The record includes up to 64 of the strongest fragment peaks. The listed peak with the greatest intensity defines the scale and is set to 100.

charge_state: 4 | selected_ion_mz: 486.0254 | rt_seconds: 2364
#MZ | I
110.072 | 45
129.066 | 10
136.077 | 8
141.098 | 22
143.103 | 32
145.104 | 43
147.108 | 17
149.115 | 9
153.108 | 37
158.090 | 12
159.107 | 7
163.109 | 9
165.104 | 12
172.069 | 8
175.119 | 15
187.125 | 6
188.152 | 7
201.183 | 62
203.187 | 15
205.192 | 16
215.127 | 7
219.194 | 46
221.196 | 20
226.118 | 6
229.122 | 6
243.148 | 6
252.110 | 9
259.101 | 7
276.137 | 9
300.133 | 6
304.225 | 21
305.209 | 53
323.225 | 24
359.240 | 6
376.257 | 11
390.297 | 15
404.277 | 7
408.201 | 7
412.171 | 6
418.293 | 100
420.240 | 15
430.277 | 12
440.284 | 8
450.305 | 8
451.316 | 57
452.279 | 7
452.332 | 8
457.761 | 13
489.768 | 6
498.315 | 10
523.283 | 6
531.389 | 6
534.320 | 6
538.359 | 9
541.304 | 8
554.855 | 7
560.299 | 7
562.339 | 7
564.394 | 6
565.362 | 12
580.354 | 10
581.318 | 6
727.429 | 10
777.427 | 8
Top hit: [+304.2054]-IFQGNVHNFEK[+304.2054]
Conf.: 0.99
Mods: an iTRAQ 8-plex tag on the N-terminus and an iTRAQ 8-plex tag on K11
Elemental formula: C75[13C]14H137N23[15N]2O23
Share of listed intensity explained: 31%
Backbone bonds with an ion: 6 of 10
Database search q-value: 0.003
Stretches of unproven order: Q3-V6, H7-N8
Fragment matches:
418.293  b1
451.316  y1
305.209  tag ion
110.072  imm. H
390.297  a1
565.362  b2
580.354  y2
727.429  y3
562.339  y2-H2O
489.768  y5++

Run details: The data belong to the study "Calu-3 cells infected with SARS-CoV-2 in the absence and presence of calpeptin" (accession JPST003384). Organism: Homo sapiens. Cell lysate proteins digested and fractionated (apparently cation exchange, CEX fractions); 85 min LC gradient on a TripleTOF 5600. Conditions of this sample: strain: Calu-3; material: cells. Protease used: trypsin. The experiment used TripleTOF 5600 as its mass spectrometer.